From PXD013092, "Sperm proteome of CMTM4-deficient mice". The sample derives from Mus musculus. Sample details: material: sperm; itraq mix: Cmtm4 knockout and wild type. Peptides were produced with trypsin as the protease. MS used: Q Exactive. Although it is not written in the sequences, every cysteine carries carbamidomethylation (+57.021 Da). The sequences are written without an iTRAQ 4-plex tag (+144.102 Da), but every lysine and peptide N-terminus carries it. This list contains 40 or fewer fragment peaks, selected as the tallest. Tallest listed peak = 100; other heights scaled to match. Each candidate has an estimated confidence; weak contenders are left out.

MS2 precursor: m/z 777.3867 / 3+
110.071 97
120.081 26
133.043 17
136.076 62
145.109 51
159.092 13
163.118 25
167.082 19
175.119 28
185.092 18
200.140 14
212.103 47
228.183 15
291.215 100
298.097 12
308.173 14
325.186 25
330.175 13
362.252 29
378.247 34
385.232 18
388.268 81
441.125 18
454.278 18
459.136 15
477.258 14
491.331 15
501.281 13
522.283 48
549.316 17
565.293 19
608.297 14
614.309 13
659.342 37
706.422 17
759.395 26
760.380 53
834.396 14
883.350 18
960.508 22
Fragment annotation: 291.215 is y1 +K; 378.247 is y2 +S; 491.331 is y3 +I; 706.422 is y5 +SQ; 477.258 is b3 +FGQ; 608.297 is b4 +M; 110.071 is Imm-H; 120.081 is Imm-F; 145.109 is cleaved tag
Interpretation: FGQMLGSNMTEFHSQISK
Estimated probability: 90%
Modifications: only the fixed ones
Calculated mass: 2329.1439 Da
Protein: Cytoplasmic dynein 1 heavy chain 1 (Dync1h1, Q9JHU4)
Protein's organism: Mus musculus
Residues the ladder does not order: F1-Q3, L5-H13, S14-Q15